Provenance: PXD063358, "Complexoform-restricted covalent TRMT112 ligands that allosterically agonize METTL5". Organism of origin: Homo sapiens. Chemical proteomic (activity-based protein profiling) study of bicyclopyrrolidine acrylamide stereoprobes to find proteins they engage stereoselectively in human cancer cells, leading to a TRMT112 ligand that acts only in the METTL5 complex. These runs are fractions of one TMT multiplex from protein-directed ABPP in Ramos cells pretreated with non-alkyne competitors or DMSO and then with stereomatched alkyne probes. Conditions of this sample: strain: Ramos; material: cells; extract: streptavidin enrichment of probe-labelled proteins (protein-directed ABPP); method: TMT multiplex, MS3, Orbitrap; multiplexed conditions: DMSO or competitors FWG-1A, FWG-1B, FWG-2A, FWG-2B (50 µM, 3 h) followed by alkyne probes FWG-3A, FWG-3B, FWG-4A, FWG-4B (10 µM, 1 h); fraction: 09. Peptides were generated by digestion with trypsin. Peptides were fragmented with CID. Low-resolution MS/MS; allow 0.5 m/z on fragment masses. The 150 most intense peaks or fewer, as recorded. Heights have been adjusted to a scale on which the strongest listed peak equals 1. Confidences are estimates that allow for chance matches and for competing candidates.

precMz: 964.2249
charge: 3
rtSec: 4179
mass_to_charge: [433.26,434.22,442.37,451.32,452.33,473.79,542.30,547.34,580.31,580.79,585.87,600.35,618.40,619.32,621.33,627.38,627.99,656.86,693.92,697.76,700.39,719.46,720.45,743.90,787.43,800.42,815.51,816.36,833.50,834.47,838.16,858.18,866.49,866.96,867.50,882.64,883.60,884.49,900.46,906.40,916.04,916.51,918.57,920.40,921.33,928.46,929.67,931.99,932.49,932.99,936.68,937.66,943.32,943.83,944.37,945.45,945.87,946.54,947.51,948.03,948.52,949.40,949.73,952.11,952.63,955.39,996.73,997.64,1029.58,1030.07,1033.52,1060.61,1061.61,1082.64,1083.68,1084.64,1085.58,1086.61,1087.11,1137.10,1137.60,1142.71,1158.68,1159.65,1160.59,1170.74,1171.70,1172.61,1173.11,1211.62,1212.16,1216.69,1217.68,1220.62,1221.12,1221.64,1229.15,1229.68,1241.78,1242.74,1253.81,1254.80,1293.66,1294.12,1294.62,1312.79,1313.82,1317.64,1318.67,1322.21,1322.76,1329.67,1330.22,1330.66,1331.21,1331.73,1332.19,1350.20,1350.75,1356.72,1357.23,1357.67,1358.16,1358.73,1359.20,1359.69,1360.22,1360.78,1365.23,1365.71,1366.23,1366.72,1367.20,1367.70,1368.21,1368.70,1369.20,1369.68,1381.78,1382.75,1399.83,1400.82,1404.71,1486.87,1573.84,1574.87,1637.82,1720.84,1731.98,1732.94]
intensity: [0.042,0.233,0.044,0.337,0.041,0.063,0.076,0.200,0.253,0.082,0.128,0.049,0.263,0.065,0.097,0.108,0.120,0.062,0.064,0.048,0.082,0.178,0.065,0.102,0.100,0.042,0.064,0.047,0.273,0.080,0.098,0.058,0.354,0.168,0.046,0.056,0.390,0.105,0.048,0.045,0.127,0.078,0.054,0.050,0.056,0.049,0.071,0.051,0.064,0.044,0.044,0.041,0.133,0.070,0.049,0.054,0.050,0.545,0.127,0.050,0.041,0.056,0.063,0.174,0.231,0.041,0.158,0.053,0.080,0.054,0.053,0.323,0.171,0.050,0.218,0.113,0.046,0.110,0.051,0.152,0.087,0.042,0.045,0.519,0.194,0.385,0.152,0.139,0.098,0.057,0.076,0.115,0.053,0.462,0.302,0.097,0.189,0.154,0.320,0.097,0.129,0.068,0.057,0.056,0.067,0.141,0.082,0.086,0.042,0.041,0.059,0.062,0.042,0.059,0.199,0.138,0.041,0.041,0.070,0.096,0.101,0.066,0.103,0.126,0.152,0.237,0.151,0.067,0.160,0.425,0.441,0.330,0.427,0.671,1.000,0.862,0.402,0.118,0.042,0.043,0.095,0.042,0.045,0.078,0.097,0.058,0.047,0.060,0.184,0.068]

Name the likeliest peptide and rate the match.
(tmtpro)-ELATNLNVGTSSSAASSLK(tmtpro)K(tmtpro) (confidence 99%)

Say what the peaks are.
451.32 → y1
883.60 → y2
996.73 → y3
1083.68 → y4
1170.74 → y5
585.87 → y5 2+
1241.78 → y6
1312.79 → y7
1399.83 → y8
700.39 → y8 2+
1486.87 → y9
743.90 → y9 2+
1573.84 → y10
787.43 → y10 2+
838.16 → y11 2+
1731.98 → y12
866.49 → y12 2+
916.04 → y13 2+
1029.58 → y15 2+
1086.61 → y16 2+
1137.10 → y17 2+
1173.11 → y18 2+
1229.15 → y19 2+
434.22 → b1
547.34 → b2
618.40 → b3
719.46 → b4
833.50 → b5
946.54 → b6
1060.61 → b7
1159.65 → b8
1216.69 → b9
1317.64 → b10
1404.71 → b11
1720.84 → b15
948.03 → b17 2+
1220.62 → b19 2+
600.35 → b3-H2O
452.33 → y1 13C
619.32 → b3 13C
720.45 → b4 13C
834.47 → b5 13C
884.49 → y2 13C
947.51 → b6 13C
997.64 → y3 13C
1061.61 → b7 13C
1084.64 → y4 13C
1160.59 → b8 13C
1171.70 → y5 13C
1217.68 → b9 13C
1242.74 → y6 13C
1313.82 → y7 13C
1318.67 → b10 13C
1400.82 → y8 13C
1574.87 → y10 13C
1732.94 → y12 13C

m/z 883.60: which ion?
The m/z 883.60 peak is y2, meaning the last 2 residues (KK), charge 1+.